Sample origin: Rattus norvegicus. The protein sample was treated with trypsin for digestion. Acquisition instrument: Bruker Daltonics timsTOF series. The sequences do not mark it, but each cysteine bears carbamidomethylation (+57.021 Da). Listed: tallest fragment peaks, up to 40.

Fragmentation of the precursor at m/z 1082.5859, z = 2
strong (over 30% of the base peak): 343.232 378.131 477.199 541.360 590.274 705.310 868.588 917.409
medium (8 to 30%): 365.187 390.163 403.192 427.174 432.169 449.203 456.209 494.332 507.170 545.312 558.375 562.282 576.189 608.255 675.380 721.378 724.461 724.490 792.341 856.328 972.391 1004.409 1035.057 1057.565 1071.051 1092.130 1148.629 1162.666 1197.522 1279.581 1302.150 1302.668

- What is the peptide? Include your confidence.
  DDFVLDSEYLVTLLVVVPK (confidence 99%)

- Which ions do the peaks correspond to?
  343.232 y3, 378.131 b3, 449.203 a4, 477.199 b4, 541.360 y5, 590.274 b5, 705.310 b6, 792.341 b7, 868.588 y8, 1197.522 b10

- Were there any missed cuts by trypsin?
  No, none.

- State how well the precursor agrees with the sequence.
  Error in ppm: -6.6 (calculated m/z 1082.5930).